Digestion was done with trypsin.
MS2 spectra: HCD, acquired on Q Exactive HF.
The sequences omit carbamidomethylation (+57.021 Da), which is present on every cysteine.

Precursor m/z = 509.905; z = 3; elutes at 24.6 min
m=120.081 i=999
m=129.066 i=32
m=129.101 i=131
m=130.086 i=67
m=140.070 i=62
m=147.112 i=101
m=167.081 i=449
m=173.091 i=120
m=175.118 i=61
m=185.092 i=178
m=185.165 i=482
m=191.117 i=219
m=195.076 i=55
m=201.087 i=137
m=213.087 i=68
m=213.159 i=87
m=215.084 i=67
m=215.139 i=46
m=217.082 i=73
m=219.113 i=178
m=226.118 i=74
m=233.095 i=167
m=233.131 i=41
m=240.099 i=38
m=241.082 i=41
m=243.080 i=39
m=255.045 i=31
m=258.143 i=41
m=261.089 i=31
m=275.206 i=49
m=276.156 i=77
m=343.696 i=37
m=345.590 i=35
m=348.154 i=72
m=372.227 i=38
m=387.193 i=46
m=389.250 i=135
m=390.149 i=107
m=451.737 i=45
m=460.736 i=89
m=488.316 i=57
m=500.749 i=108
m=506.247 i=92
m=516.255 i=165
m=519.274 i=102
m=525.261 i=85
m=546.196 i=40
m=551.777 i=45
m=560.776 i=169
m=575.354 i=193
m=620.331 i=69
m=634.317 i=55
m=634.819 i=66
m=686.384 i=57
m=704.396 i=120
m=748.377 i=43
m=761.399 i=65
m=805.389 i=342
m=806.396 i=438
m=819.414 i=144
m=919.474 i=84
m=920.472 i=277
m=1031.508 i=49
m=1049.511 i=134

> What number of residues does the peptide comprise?
13 residues.

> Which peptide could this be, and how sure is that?
EMFAETDESVNKK
Conf.: 0.99

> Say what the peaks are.
120.081: imm. F
920.472: y8
191.117: internal-FA-CO
575.354: y5
219.113: internal-FA
560.776: y10 2+
233.095: a2
516.255: y9-H2O 2+
819.414: y7
201.087: internal-AE
389.250: y3
1049.511: y9
129.101: y1-H2O
704.396: y6
173.091: internal-AE-CO
390.149: b3-H2O
147.112: y1
460.736: y8 2+
525.261: y9 2+
217.082: internal-TD
348.154: internal-FAE
130.086: y1-NH3
634.819: y11 2+ M+1
686.384: y6-H2O
488.316: y4
634.317: y11 2+
275.206: y2
1031.508: y9-H2O
451.737: y8-H2O 2+
551.777: y10-H2O 2+
243.080: b2-H2O
372.227: y3-NH3
343.696: y6-H2O 2+
261.089: b2